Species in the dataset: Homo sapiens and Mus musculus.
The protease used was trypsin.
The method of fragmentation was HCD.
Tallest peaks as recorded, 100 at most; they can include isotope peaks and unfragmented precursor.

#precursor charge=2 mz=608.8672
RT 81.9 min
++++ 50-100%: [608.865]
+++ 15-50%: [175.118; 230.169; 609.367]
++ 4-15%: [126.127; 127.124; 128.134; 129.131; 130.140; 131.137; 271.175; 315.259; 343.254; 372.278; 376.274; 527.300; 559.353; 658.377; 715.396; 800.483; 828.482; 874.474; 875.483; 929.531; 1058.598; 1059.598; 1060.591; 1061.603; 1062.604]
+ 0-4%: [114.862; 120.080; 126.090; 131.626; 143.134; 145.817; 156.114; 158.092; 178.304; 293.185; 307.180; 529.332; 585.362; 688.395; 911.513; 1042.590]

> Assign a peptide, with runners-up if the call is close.
[TMT6plex]-IWEGLTLR
Probability: 99%

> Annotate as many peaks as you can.
precursor(2+) 608.865
precursor(2+)+i 609.367
intact tag 230.169
y1 175.118
y7 874.474
tag reporter 127.124
b1 343.254
tag reporter 131.137
tag reporter 130.140
tag reporter 126.127
y5 559.353
tag reporter 128.134
tag reporter 129.131
b4 715.396
b5 828.482
b6 929.531
y7+i 875.483
y2-NH3 271.175
b3 658.377
a5 800.483
a1 315.259
y1-NH3 158.092
b2 529.332
b6-H2O 911.513
y6 688.395

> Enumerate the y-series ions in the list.
y1, y5, y6 and y7.

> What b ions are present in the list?
b1, b2, b3, b4, b5 and b6.

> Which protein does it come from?
Mesoderm-specific transcript homolog protein (MEST, Q5EB52, Homo sapiens), residues 88 to 95 (shared; other genes: 1).